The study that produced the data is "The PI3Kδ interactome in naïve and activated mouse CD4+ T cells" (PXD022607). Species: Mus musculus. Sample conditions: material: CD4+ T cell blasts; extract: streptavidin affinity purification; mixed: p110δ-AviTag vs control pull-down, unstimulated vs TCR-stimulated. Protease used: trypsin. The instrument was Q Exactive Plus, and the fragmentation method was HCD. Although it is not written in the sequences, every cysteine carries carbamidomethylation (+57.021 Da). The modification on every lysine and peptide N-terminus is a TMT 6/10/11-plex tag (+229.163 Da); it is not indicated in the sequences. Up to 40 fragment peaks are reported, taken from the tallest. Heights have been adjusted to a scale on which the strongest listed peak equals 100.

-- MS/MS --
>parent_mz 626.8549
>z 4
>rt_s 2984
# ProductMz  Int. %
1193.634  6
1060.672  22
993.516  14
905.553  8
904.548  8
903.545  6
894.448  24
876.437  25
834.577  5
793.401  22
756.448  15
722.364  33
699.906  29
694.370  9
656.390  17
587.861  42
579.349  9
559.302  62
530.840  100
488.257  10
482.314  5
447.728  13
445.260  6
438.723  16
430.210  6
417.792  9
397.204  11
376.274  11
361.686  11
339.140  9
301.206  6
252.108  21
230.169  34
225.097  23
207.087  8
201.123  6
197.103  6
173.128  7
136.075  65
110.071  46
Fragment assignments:
ion	m/z
imm(H)	110.071
imm(Y)	136.075
int(TV-CO)	173.128
int(SH-CO)	197.103
int(TV)	201.123
int(SH-H2O)	207.087
int(SH)	225.097
intact tag	230.169
int(HN)	252.108
b1+	301.206
int(SHN)	339.140
y1+	376.274
y3++	417.792
b3+	445.260
y4++	482.314
y5++	530.840
b4+	559.302
y6-NH3++	579.349
y6++	587.861
y7++	656.390
a5+	694.370
y8++	699.906
b5+	722.364
y9++	756.448
b6+	793.401
y3+	834.577
b7-H2O+	876.437
b7+	894.448
b8+	993.516
y5+	1060.672
b10+	1193.634
Plausible peptides: {"ASGNYATVISHNPETKK": "99%"}
Formula: C102[13C]12H185N26[15N]3O33
Theoretical neutral mass: 2503.4003 Da
Precursor mass error: -3.9 ppm
Share of listed intensity explained: 89%
Backbone bonds with an ion: 14 of 16
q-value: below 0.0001
Precursor neutral mass: 2503.390 Da